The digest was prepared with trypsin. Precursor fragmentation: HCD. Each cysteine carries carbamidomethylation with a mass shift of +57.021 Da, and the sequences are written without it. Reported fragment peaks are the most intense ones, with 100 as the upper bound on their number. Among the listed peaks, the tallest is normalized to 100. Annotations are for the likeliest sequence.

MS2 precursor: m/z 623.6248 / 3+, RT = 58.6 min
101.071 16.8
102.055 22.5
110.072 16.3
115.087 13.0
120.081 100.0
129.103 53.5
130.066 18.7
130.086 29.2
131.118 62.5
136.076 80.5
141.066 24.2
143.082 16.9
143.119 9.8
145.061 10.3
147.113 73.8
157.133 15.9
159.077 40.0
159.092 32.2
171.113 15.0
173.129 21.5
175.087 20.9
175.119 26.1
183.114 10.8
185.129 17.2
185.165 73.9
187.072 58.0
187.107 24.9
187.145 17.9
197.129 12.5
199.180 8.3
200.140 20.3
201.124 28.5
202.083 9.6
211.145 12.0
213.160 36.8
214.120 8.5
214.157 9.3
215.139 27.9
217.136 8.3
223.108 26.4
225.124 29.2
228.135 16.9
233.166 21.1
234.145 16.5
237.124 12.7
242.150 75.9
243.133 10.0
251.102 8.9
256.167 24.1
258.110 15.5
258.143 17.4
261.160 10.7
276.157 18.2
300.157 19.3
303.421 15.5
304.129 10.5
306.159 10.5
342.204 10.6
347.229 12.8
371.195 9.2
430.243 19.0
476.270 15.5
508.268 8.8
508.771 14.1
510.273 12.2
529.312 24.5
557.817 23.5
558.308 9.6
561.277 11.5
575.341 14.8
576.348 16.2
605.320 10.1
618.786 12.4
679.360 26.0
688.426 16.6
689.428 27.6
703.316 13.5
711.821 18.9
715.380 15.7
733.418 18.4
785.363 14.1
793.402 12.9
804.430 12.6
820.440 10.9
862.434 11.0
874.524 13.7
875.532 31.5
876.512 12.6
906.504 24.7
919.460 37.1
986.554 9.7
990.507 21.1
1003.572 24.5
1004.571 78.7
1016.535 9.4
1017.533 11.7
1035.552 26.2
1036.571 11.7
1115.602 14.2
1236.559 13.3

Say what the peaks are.
147.113 y1 +K | 276.157 y2 +E | 605.320 y5 +DTI | 733.418 y6 +K | 820.440 y7 +S | 561.277 y10++ +DGE | 1236.559 y11 +D | 618.786 y11++ | 711.821 y12++ +W | 785.363 y13++ +F | 187.072 b2 +GE | 300.157 b3 +L | 129.103 y1-H2O | 130.086 y1-NH3 | 258.143 y2-H2O | 130.066 y2-NH3++ | 703.316 y12-NH3++ | 159.077 a2 | 102.055 imm E | 120.081 imm F | 159.092 imm W

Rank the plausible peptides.
GELFWDDGESKDTIEK, very strong
Probably co-isolated: LQESVIVEISK [z=2] - 234.145 y2 | 242.150 b2 | 347.229 y3 | 371.195 b3 | 476.270 y4 | 575.341 y5 | 688.426 y6 | 874.524 y8 | 1003.572 y9